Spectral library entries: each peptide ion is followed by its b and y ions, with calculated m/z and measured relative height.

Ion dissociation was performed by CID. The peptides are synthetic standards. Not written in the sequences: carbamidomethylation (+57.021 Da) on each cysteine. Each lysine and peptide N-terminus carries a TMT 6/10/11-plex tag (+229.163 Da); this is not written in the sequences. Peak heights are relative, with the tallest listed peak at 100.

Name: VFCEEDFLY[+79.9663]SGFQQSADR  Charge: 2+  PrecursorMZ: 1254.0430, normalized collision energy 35
- 361.183 / 1 y3
- 448.215 / 5 y4
- 476.307 / 8 b2
- 576.274 / 4 y5
- 619.746 / 2 y10^2+
- 636.338 / 8 b3
- 676.288 / 1 y11^2+
- 704.332 / 7 y6
- 749.822 / 3 y12^2+
- 765.380 / 20 b4
- 851.401 / 6 y7
- 871.857 / 5 y14^2+
- 894.423 / 23 b5
- 908.422 / 15 y8
- 936.378 / 3 y15^2+
- 995.454 / 27 y9
- 1009.450 / 100 b6
- 1016.393 / 7 y16^2+
- 1089.927 / 8 y17^2+
- 1156.518 / 36 b7
- 1238.484 / 18 y10
- 1269.602 / 21 b8
- 1351.568 / 16 y11
- 1498.636 / 60 y12
- 1512.632 / 17 b9
- 1599.664 / 4 b10
- 1613.663 / 13 y13
- 1656.685 / 4 b11
- 1742.706 / 4 y14
- 1803.754 / 7 b12
- 1871.748 / 2 y15
- 1931.812 / 5 b13

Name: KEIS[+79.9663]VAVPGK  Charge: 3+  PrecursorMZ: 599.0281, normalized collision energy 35
- 265.679 / 8 y3^2+
- 294.218 / 1 b1^2+
- 315.213 / 1 y4^2+
- 358.739 / 14 b2^2+
- 376.276 / 8 y1
- 415.281 / 10 b3^2+
- 433.297 / 5 y2
- 483.765 / 2 y7^2+
- 530.350 / 100 y3
- 540.307 / 3 y8^2+
- 548.314 / 4 b5^2+
- 583.833 / 27 b6^2+
- 587.428 / 3 b1
- 629.418 / 14 y4
- 633.367 / 94 b7^2+
- 700.456 / 8 y5
- 710.404 / 3 b9^2+
- 799.524 / 8 y6
- 829.555 / 1 b3
- 966.522 / 2 y7
- 1079.606 / 1 y8

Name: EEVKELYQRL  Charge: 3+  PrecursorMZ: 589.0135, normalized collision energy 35
- 359.213 / 6 b1
- 472.794 / 25 b4^2+
- 488.255 / 19 b2
- 537.316 / 100 b5^2+
- 579.325 / 12 y4
- 593.858 / 31 b6^2+
- 639.393 / 19 y8^2+
- 675.389 / 56 b7^2+
- 692.409 / 19 y5
- 703.914 / 12 y9^2+
- 739.419 / 31 b8^2+

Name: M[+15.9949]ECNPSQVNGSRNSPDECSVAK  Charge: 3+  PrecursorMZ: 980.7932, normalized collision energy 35
- 793.444 / 20 y5
- 903.907 / 20 b14^2+
- 922.487 / 100 y6
- 1009.947 / 60 b16^2+
- 1081.029 / 40 y18^2+
- 1134.566 / 20 y8
- 1218.066 / 40 y20^2+
- 1282.587 / 40 y21^2+

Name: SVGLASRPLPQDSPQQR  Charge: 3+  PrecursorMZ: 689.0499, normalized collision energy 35
- 317.202 / 2 b1
- 416.271 / 1 b2
- 450.777 / 8 b7^2+
- 473.292 / 2 b3
- 478.233 / 3 y8^2+
- 528.289 / 2 y4
- 555.845 / 5 b9^2+
- 586.376 / 3 b4
- 615.321 / 46 y5
- 657.413 / 5 b5
- 668.401 / 5 b11^2+
- 725.914 / 100 b12^2+
- 730.348 / 1 y6
- 740.387 / 1 y13^2+
- 744.445 / 1 b6
- 769.430 / 5 b13^2+
- 825.440 / 3 y15^2+
- 858.406 / 1 y7
- 874.974 / 2 y16^2+
- 881.986 / 3 b15^2+
- 946.015 / 7 b16^2+
- 955.459 / 15 y8
- 1165.596 / 5 y10

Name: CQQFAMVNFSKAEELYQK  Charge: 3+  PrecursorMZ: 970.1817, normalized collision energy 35
- 376.276 / 31 y1
- 390.201 / 12 b1
- 504.334 / 22 y2
- 518.259 / 12 b2
- 519.787 / 6 y6^2+
- 555.306 / 3 y7^2+
- 646.318 / 38 b3
- 667.398 / 31 y3
- 733.935 / 19 y8^2+
- 777.451 / 34 y9^2+
- 780.482 / 44 y4
- 793.386 / 41 b4
- 850.985 / 28 y10^2+
- 864.424 / 53 b5
- 900.471 / 53 b11^2+
- 908.006 / 34 y11^2+
- 909.524 / 34 y5
- 935.989 / 59 b12^2+
- 957.540 / 12 y12^2+
- 995.464 / 44 b6
- 1000.510 / 50 b13^2+
- 1023.061 / 38 y13^2+
- 1038.567 / 31 y6
- 1058.579 / 44 y14^2+
- 1065.032 / 100 b14^2+
- 1094.532 / 31 b7
- 1109.604 / 44 y7
- 1121.574 / 50 b15^2+
- 1132.114 / 41 y15^2+
- 1196.143 / 25 y16^2+
- 1203.105 / 25 b16^2+
- 1208.575 / 19 b8
- 1260.172 / 31 y17^2+
- 1267.135 / 25 b17^2+
- 1355.644 / 16 b9
- 1442.676 / 6 b10
- 1466.862 / 9 y8
- 1553.894 / 9 y9
- 1700.962 / 6 y10
- 1815.005 / 6 y11

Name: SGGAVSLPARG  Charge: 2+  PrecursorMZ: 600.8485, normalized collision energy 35
- 232.140 / 3 y2
- 303.178 / 4 y3
- 317.202 / 9 b1
- 374.224 / 4 b2
- 385.730 / 7 y8^2+
- 400.230 / 20 y4
- 414.240 / 4 y9^2+
- 431.245 / 12 b3
- 502.282 / 35 b4
- 513.314 / 32 y5
- 563.333 / 100 b10^2+
- 688.383 / 45 b6
- 699.415 / 17 y7
- 770.452 / 15 y8
- 801.467 / 58 b7
- 827.473 / 11 y9
- 884.495 / 32 y10
- 898.520 / 8 b8
- 969.557 / 8 b9

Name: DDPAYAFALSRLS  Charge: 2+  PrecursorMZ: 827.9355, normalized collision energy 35
- 345.197 / 18 b1
- 460.224 / 89 b2
- 462.267 / 4 y4
- 557.277 / 1 b3
- 575.351 / 2 y5
- 628.314 / 6 b4
- 646.388 / 5 y6
- 655.841 / 1 y12^2+
- 718.872 / 35 b11^2+
- 775.414 / 18 b12^2+
- 791.377 / 7 b5
- 793.457 / 5 y7
- 862.414 / 9 b6
- 864.494 / 6 y8
- 1009.483 / 5 b7
- 1027.557 / 4 y9
- 1080.520 / 7 b8
- 1098.594 / 1 y10
- 1193.604 / 3 b9
- 1195.647 / 100 y11
- 1280.636 / 1 b10
- 1310.674 / 9 y12

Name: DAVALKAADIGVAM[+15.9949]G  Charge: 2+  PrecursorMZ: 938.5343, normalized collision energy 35
- 294.112 / 1 y3
- 345.197 / 7 b1
- 416.234 / 5 b2
- 450.202 / 3 y5
- 515.303 / 7 b3
- 563.286 / 5 y6
- 564.363 / 7 b7^2+
- 586.340 / 6 b4
- 599.882 / 7 b8^2+
- 657.395 / 100 b9^2+
- 678.313 / 2 y7
- 699.424 / 9 b5
- 713.937 / 39 b10^2+
- 742.448 / 41 b11^2+
- 749.350 / 1 y8
- 791.982 / 95 b12^2+
- 820.387 / 2 y9
- 827.501 / 89 b13^2+
- 901.018 / 35 b14^2+
- 1056.682 / 10 b6
- 1127.719 / 7 b7
- 1177.645 / 5 y10
- 1198.756 / 9 b8
- 1290.729 / 3 y11
- 1313.783 / 22 b9
- 1361.766 / 4 y12
- 1426.867 / 10 b10
- 1460.834 / 2 y13
- 1483.888 / 2 b11
- 1531.872 / 6 y14
- 1582.957 / 6 b12
- 1653.994 / 1 b13

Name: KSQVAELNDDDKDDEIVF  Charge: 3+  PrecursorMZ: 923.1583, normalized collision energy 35
- 401.763 / 17 b3^2+
- 451.297 / 17 b4^2+
- 486.816 / 33 b5^2+
- 551.337 / 75 b6^2+
- 607.879 / 42 b7^2+
- 662.827 / 8 y9^2+
- 664.901 / 25 b8^2+
- 674.460 / 25 b2
- 722.414 / 83 b9^2+
- 779.927 / 83 b10^2+
- 802.519 / 17 b3
- 837.441 / 100 b11^2+
- 901.587 / 25 b4
- 1016.070 / 8 b12^2+
- 1073.583 / 8 b13^2+
- 1094.593 / 25 y7
- 1101.667 / 8 b6
- 1131.097 / 17 b14^2+
- 1195.618 / 83 b15^2+
- 1209.620 / 17 y8
- 1252.160 / 58 b16^2+
- 1301.694 / 17 b17^2+
- 1324.647 / 17 y9
- 1553.717 / 8 y11

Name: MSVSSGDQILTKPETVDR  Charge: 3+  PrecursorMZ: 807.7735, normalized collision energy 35
- 361.211 / 19 b1
- 389.214 / 1 y3
- 448.243 / 10 b2
- 490.262 / 24 y4
- 537.311 / 10 y7^2+
- 547.311 / 19 b3
- 587.835 / 9 y8^2+
- 634.343 / 12 b4
- 644.377 / 35 y9^2+
- 700.919 / 11 y10^2+
- 716.357 / 56 y6
- 721.375 / 12 b5
- 764.948 / 72 y11^2+
- 778.397 / 11 b6
- 822.462 / 2 y12^2+
- 850.973 / 3 y13^2+
- 853.482 / 56 b12^2+
- 893.424 / 52 b7
- 894.489 / 38 y14^2+
- 938.005 / 20 y15^2+
- 966.529 / 25 b14^2+
- 987.539 / 10 y16^2+
- 1017.053 / 16 b15^2+
- 1021.482 / 20 b8
- 1031.055 / 27 y17^2+
- 1066.587 / 2 b16^2+
- 1073.615 / 7 y7
- 1124.101 / 90 b17^2+
- 1134.566 / 100 b9
- 1174.663 / 19 y8
- 1247.650 / 1 b10
- 1287.747 / 12 y9
- 1348.698 / 4 b11
- 1400.831 / 3 y10

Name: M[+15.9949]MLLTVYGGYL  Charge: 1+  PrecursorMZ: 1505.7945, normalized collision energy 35
- 508.246 / 7 b2
- 621.330 / 10 b3
- 734.414 / 22 b4
- 772.388 / 1 y7
- 835.462 / 33 b5
- 885.472 / 1 y8
- 934.530 / 55 b6
- 1097.594 / 68 b7
- 1129.596 / 3 y10
- 1154.615 / 32 b8
- 1211.637 / 34 b9
- 1374.700 / 100 b10

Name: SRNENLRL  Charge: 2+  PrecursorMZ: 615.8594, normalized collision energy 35
- 288.203 / 1 y2
- 358.698 / 1 b4^2+
- 401.287 / 2 y3
- 415.720 / 2 b5^2+
- 457.762 / 2 y7^2+
- 472.262 / 4 b6^2+
- 473.303 / 4 b2
- 515.330 / 15 y4
- 550.312 / 100 b7^2+
- 587.346 / 6 b3
- 644.373 / 2 y5
- 716.389 / 11 b4
- 758.416 / 5 y6
- 830.432 / 2 b5
- 943.516 / 3 b6

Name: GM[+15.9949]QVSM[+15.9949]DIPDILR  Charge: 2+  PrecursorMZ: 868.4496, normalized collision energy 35
- 401.287 / 25 y3
- 613.367 / 17 y5
- 726.451 / 100 y6
- 1010.448 / 42 b7
- 1123.532 / 8 b8
- 1335.612 / 17 b10